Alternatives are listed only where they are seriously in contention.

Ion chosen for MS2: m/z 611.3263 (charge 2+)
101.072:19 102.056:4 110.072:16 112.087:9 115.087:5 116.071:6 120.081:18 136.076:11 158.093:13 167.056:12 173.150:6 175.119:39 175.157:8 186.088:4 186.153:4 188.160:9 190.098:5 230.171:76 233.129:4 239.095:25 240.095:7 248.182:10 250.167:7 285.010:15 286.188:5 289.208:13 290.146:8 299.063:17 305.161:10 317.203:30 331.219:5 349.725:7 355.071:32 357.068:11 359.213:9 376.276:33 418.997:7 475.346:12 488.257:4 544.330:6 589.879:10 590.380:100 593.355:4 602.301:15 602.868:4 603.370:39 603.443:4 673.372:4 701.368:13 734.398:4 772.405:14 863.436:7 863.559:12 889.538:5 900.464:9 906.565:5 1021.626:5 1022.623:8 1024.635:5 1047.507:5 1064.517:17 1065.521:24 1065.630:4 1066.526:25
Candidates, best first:
1. (+229.16)-EENVAQFR (confident, 99%)
Elemental formula: C50[13C]4H85N14[15N]O17
Intensity explained: 31%
Bond coverage: 7 of 7
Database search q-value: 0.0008
Measured neutral mass: 1220.638 Da
Peak labels: imm(Q) = 101.072, imm(E) = 102.056, imm(R-NH3) = 112.087, imm(F) = 120.081, y1-NH3 = 158.093, y1 = 175.119, cleaved tag = 230.171, y2-NH3 = 305.161, a1 = 331.219, b1 = 359.213, b2 = 488.257, b3 = 602.301, a4 = 673.372, b4 = 701.368, y6 = 734.398, b5 = 772.405, y7 = 863.436, b6 = 900.464

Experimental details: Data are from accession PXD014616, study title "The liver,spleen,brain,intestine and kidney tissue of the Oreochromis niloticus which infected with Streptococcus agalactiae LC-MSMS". The material is from Oreochromis niloticus niloticus. Sample conditions: fraction: 5. The protease here was trypsin. MS instrument: Q Exactive | fragmentation: HCD.